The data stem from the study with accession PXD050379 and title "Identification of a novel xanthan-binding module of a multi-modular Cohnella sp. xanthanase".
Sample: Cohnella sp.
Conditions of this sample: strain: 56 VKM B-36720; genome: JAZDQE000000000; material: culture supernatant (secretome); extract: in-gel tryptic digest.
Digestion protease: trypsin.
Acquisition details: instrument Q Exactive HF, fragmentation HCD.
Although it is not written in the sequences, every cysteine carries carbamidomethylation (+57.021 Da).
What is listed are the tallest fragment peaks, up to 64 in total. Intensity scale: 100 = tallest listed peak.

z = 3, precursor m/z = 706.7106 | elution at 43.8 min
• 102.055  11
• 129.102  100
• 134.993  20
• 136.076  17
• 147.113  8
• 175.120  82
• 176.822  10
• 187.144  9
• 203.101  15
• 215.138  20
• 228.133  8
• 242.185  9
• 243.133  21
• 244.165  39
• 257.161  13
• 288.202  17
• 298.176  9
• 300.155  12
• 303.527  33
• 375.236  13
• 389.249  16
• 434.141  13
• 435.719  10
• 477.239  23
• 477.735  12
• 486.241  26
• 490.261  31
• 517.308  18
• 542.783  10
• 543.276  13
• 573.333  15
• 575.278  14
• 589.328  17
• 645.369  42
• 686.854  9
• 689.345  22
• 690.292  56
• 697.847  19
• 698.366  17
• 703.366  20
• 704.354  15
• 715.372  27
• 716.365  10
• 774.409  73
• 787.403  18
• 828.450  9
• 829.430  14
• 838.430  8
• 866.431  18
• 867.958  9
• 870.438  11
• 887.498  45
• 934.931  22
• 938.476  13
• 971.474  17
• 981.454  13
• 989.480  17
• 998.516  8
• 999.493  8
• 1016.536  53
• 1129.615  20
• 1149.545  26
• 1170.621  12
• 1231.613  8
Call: TTLKNDNTTLEIEQQTLR - 99%
Chemical formula: C88H152N26O34
Matched intensity: 41%
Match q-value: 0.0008
Measured neutral mass: 2117.110 Da
Order not fixed by the main ion series: L3-N7
Peak annotations:
m/z 102.055: imm. E
m/z 175.120: y1
m/z 203.101: b2
m/z 288.202: y2
m/z 298.176: b3-H2O
m/z 389.249: y3
m/z 435.719: b8-H2O++
m/z 486.241: b9-H2O++
m/z 517.308: y4
m/z 542.783: b10-H2O++
m/z 543.276: b10-NH3++
m/z 645.369: y5
m/z 774.409: y6
m/z 787.403: b7
m/z 870.438: b8-H2O
m/z 887.498: y7
m/z 971.474: b9-H2O
m/z 989.480: b9
m/z 998.516: y8-H2O
m/z 999.493: y8-NH3
m/z 1016.536: y8
m/z 1129.615: y9
m/z 1231.613: b11